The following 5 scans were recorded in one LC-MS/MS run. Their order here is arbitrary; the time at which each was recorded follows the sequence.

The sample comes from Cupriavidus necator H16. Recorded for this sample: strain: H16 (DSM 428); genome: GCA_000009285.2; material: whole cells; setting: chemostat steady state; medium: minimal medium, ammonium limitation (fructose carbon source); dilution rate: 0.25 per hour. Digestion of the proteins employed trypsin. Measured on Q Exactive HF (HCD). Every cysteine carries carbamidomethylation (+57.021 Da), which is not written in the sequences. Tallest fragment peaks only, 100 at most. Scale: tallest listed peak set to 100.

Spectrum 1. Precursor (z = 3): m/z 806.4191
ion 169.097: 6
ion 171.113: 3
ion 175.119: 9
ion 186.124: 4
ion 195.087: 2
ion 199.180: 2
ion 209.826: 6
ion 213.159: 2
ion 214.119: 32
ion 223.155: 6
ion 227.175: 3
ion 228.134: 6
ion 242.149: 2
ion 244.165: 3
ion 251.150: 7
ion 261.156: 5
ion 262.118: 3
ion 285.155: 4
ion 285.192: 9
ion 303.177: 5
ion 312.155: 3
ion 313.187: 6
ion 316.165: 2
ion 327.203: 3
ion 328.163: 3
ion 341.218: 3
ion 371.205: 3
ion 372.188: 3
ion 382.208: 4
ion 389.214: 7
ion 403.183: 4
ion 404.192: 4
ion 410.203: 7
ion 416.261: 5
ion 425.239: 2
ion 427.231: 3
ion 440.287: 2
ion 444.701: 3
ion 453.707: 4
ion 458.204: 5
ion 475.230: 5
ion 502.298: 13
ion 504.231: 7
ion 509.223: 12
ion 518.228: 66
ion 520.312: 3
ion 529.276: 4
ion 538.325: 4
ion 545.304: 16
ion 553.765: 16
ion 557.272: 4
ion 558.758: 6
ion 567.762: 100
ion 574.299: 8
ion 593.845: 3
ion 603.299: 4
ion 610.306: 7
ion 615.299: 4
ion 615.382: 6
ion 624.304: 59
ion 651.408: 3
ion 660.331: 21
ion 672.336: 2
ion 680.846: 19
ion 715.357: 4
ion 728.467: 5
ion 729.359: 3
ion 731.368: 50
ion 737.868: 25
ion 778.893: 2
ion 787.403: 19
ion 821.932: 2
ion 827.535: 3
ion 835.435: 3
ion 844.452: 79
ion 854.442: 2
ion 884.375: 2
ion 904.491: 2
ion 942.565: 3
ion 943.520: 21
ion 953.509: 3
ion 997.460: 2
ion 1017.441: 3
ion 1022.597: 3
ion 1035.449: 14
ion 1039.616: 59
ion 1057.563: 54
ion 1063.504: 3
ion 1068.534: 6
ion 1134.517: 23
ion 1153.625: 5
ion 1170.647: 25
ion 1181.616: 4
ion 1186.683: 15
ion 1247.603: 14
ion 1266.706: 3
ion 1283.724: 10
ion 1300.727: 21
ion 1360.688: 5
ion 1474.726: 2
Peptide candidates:
1) HINTHSDTEVLLNVLADELQR (almost certain)
What each peak is: 175.119 = y1; 303.177 = y2; 416.261 = y3; 545.304 = y4; 660.331 = y5; 731.368 = y6; 844.452 = y7; 943.520 = y8; 1057.563 = y9; 1170.647 = y10; 1283.724 = y11; 251.150 = b2; 603.299 = b5; 403.183 = b7++; 453.707 = b8++; 1035.449 = b9; 518.228 = b9++; 1134.517 = b10; 567.762 = b10++; 1247.603 = b11; 624.304 = b11++; 1360.688 = b12; 680.846 = b12++; 1474.726 = b13; 737.868 = b13++; 787.403 = b14++; 1153.625 = y10-NH3; 1266.706 = y11-NH3; 444.701 = b8-H2O++; 1017.441 = b9-H2O; 509.223 = b9-H2O++; 558.758 = b10-H2O++; 615.299 = b11-H2O++; 672.336 = b12-NH3++; 729.359 = b13-NH3++; 778.893 = b14-NH3++; 835.435 = b15-NH3++; 223.155 = a2; 199.180 = internal-LL-CO; 213.159 = internal-VL; 227.175 = internal-LL; 228.134 = internal-IN; 242.149 = internal-LQ; 327.203 = internal-LNV; 341.218 = internal-LLN; 440.287 = internal-VLLN
Likely also present: AAAVNFPDVLIIQNK/2 at m/z 806.96, with 214.119 = b3; 261.156 = y2; 313.187 = b4; 389.214 = y3; 427.231 = b5; 502.298 = y4; 574.299 = b6; 615.382 = y5; 728.467 = y6; 827.535 = y7; 942.565 = y8; 1039.616 = y9; 1186.683 = y10; 1300.727 = y11
RT (min): 55.8

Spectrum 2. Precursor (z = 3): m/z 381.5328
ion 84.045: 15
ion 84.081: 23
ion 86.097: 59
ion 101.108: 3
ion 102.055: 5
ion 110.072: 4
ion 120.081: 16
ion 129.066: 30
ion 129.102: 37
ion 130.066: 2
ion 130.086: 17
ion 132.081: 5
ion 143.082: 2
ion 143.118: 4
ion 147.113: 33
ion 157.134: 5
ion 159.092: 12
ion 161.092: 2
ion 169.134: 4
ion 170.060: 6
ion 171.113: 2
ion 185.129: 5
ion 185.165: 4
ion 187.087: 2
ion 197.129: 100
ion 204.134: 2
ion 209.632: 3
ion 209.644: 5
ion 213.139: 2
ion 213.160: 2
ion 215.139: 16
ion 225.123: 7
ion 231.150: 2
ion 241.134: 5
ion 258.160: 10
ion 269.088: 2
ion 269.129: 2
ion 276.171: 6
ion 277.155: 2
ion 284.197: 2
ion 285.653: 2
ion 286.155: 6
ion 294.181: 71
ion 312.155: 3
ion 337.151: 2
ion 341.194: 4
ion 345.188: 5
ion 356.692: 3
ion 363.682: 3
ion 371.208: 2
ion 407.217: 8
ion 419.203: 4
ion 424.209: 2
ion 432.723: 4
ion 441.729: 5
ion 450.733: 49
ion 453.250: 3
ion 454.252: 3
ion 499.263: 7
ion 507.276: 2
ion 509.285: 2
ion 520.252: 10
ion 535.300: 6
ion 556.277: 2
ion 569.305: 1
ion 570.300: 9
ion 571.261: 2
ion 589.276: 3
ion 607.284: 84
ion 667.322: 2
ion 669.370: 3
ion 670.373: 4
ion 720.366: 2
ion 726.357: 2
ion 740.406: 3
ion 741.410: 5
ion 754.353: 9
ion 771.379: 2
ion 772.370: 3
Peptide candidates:
1) EISTRFDFK (almost certain)
What each peak is: 147.113 = y1; 294.181 = y2; 556.277 = y4; 356.692 = y5++; 407.217 = y6++; 450.733 = y7++; 507.276 = y8++; 129.102 = y1-H2O; 130.086 = y1-NH3; 276.171 = y2-H2O; 277.155 = y2-NH3; 441.729 = y7-H2O++; 225.123 = b2-H2O; 312.155 = b3-H2O; 569.305 = b5-H2O; 102.055 = a1; 215.139 = a2; 345.188 = internal-STR; 419.203 = internal-RFD; 520.252 = internal-TRFD; 84.045 = immonium E-H2O; 84.081 = immonium K-NH3; 86.097 = immonium L/I; 101.108 = immonium K; 120.081 = immonium F
Likely also present: WVLAVAGTHGK/3 at m/z 380.22, with 204.134 = y2; 286.155 = b2; 341.194 = y3; 499.263 = y5; 570.300 = y6; 669.370 = y7; 740.406 = y8
RT (min): 32.5

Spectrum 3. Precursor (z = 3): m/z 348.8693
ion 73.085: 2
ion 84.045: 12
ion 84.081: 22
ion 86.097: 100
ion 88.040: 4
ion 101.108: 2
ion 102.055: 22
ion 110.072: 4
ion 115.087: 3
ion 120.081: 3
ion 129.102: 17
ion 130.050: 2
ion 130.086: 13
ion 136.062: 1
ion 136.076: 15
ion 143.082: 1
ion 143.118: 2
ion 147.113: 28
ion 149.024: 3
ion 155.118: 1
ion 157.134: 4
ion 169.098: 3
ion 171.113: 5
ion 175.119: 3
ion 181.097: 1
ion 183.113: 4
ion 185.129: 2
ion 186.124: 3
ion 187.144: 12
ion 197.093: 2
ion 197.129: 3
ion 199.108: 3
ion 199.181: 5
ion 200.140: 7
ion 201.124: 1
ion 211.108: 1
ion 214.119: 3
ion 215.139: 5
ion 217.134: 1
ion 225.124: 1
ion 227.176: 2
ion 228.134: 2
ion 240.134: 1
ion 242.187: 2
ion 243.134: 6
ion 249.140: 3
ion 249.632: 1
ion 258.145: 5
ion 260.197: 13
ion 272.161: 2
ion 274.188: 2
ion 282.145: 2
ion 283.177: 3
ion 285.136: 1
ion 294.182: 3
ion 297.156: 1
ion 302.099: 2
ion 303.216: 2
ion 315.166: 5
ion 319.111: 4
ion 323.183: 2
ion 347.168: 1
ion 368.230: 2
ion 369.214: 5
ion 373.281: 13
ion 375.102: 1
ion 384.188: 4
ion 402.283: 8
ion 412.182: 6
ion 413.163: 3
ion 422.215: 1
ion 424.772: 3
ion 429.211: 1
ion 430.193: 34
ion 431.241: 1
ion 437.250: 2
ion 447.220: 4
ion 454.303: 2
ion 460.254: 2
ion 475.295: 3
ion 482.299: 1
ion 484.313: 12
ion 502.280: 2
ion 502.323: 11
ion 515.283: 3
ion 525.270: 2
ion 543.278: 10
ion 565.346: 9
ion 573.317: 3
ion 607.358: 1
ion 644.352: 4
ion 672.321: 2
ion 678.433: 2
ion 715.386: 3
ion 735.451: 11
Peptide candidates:
1) KGEDIELLK (almost certain)
What each peak is: 147.113 = y1; 260.197 = y2; 373.281 = y3; 187.144 = y3++; 502.323 = y4; 186.124 = b2; 315.166 = b3; 430.193 = b4; 543.278 = b5; 672.321 = b6; 129.102 = y1-H2O; 130.086 = y1-NH3; 242.187 = y2-H2O; 484.313 = y4-H2O; 169.098 = b2-NH3; 297.156 = b3-H2O; 412.182 = b4-H2O; 413.163 = b4-NH3; 525.270 = b5-H2O; 101.108 = a1; 515.283 = a5; 199.181 = internal-LL-CO; 215.139 = internal-IE-CO; 225.124 = internal-IE-H2O; 227.176 = internal-LL; 243.134 = internal-IE; 302.099 = internal-GED; 84.045 = immonium E-H2O; 84.081 = immonium K-NH3; 86.097 = immonium L/I; 88.040 = immonium D; 102.055 = immonium E
Likely also present: VNLAAAAHFK/3 at m/z 347.87, with 214.119 = b2; 294.182 = y2; 431.241 = y3; 502.280 = y4; 573.317 = y5; 644.352 = y6; 715.386 = y7
RT (min): 29.3

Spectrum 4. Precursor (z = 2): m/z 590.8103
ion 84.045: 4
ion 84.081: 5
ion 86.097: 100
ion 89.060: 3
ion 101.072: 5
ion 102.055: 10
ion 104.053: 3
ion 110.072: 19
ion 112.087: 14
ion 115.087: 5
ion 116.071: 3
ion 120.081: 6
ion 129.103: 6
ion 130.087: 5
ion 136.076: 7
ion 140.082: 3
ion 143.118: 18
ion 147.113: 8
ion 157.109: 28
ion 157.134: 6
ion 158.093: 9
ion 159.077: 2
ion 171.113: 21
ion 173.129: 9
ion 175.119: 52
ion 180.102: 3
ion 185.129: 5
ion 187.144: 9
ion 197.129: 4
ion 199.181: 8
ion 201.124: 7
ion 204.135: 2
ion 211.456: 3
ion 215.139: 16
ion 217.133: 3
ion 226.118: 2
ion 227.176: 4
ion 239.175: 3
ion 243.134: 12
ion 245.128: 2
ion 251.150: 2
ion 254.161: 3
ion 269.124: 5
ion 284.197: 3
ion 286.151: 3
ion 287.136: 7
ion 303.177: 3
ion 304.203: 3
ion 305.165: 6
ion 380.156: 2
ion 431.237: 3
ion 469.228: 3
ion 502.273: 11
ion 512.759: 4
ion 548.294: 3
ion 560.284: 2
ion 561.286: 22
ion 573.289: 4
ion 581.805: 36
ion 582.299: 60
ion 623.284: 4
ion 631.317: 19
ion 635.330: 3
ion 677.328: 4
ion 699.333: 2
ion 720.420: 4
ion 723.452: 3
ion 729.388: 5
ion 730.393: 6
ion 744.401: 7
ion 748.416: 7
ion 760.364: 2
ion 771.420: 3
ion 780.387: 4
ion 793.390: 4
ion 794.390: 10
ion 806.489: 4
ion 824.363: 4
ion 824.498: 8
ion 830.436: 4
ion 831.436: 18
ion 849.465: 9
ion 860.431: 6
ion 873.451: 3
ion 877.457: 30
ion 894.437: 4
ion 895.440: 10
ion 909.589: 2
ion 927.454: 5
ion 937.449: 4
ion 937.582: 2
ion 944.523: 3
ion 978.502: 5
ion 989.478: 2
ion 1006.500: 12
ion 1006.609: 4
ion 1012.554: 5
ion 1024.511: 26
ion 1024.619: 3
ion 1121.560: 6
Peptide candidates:
1) RPFFSLEER (almost certain)
What each peak is: 175.119 = y1; 780.387 = y6; 927.454 = y7; 1024.511 = y8; 512.759 = y8++; 254.161 = b2; 548.294 = b4; 635.330 = b5; 748.416 = b6; 877.457 = b7; 1006.500 = b8; 157.109 = y1-H2O; 158.093 = y1-NH3; 286.151 = y2-H2O; 287.136 = y2-NH3; 860.431 = b7-NH3; 989.478 = b8-NH3; 720.420 = a6; 849.465 = a7; 978.502 = a8; 581.805 = precursor-H2O++; 582.299 = precursor-NH3++; 173.129 = internal-SL-CO; 201.124 = internal-SL; 215.139 = internal-LE-CO; 217.133 = internal-PF-CO; 243.134 = internal-LE; 245.128 = internal-PF; 84.045 = immonium E-H2O; 86.097 = immonium L/I; 102.055 = immonium E; 112.087 = immonium R-NH3; 120.081 = immonium F
Likely also present: LLARPTATLSLEAQQR/3 at m/z 590.01, with 227.176 = b2; 303.177 = y2; 431.237 = y3; 502.273 = y4; 631.317 = y5; 723.452 = b7; 744.401 = y6; 824.498 = b8; 831.436 = y7; 937.582 = b9; 1024.619 = b10
RT (min): 36.0

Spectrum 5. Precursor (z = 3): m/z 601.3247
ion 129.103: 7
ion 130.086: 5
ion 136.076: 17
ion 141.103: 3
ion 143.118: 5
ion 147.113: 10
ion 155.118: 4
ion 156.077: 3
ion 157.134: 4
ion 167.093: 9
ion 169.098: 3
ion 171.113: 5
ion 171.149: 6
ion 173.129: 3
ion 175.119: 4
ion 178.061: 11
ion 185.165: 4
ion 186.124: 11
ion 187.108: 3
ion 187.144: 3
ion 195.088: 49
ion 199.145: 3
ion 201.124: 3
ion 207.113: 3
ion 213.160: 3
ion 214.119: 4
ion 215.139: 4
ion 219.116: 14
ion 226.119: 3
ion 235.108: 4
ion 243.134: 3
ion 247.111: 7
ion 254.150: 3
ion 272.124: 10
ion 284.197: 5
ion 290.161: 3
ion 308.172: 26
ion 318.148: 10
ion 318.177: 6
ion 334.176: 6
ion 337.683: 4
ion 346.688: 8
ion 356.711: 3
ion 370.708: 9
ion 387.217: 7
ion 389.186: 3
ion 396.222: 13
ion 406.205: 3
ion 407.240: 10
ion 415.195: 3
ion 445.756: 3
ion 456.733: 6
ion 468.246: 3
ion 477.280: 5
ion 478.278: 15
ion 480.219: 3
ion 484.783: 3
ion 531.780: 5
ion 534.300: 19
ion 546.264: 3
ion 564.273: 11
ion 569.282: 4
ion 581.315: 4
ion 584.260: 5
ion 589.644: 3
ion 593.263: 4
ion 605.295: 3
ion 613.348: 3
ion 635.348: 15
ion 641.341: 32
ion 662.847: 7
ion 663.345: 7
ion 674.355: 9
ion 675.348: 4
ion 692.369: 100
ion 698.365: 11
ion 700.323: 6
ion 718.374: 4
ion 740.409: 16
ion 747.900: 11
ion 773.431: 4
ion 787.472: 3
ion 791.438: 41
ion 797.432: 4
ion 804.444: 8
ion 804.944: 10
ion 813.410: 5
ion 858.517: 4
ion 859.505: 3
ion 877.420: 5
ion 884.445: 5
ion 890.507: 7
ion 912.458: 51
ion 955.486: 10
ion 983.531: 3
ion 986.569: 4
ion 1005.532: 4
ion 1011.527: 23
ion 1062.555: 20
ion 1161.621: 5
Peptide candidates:
1) GHLVAYVGDVVGTGSSRK (almost certain)
What each peak is: 147.113 = y1; 477.280 = y4; 534.300 = y5; 635.348 = y6; 318.177 = y6++; 692.369 = y7; 346.688 = y7++; 791.438 = y8; 396.222 = y8++; 890.507 = y9; 445.756 = y9++; 1005.532 = y10; 1062.555 = y11; 531.780 = y11++; 1161.621 = y12; 581.315 = y12++; 662.847 = y13++; 698.365 = y14++; 747.900 = y15++; 804.444 = y16++; 195.088 = b2; 308.172 = b3; 407.240 = b4; 478.278 = b5; 641.341 = b6; 740.409 = b7; 370.708 = b7++; 797.432 = b8; 912.458 = b9; 456.733 = b9++; 1011.527 = b10; 663.345 = b14++; 129.103 = y1-H2O; 130.086 = y1-NH3; 674.355 = y7-H2O; 675.348 = y7-NH3; 337.683 = y7-H2O++; 773.431 = y8-H2O; 387.217 = y8-H2O++; 290.161 = b3-H2O; 167.093 = a2; 613.348 = a6; 983.531 = a10; 143.118 = internal-VA-CO; 171.113 = internal-VA; 171.149 = internal-VV-CO; 185.165 = internal-LV-CO; 199.145 = internal-VV; 207.113 = internal-AY-CO; 213.160 = internal-LV; 235.108 = internal-AY; 272.124 = internal-VGD; 284.197 = internal-LVA; 334.176 = internal-VAY; 136.076 = immonium Y; 804.944 = y16++ isotope
Likely also present: M[Oxidation]VAALVADTSAH/2 at m/z 601.30, with 156.077 = y1; 247.111 = b2; 318.148 = b3; 389.186 = b4; 415.195 = y4; 700.323 = y7; 813.410 = y8; 884.445 = y9; 955.486 = y10
RT (min): 31.7